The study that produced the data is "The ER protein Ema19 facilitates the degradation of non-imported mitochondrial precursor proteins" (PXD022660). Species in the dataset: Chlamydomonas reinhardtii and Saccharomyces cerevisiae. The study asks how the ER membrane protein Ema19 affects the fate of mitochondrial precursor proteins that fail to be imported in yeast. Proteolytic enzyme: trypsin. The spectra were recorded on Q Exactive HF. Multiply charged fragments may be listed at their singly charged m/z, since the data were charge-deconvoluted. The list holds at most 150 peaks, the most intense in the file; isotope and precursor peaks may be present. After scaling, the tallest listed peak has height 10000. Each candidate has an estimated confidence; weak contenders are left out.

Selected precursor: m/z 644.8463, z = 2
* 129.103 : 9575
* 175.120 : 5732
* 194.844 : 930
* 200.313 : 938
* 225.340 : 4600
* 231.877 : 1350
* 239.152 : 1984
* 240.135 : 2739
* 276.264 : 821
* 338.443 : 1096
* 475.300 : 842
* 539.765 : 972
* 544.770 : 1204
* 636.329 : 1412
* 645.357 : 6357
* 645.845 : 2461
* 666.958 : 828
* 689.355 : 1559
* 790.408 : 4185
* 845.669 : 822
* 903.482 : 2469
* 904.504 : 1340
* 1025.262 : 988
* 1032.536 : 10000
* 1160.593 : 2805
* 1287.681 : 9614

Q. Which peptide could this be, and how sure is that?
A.
  KQELTEEQKR (0.99)

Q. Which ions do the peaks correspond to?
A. y1 at 175.120; b2-H2O at 239.152; b2-NH3 at 240.135; parent-NH3^2 at 636.329; y5 at 689.355; y6 at 790.408; y8 at 1032.536; y9 at 1160.593

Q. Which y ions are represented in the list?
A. y1, y5, y6, y8 and y9.

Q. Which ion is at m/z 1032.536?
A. m/z 1032.536 is due to y8, that is, the last 8 residues (ELTEEQKR), charge 1+.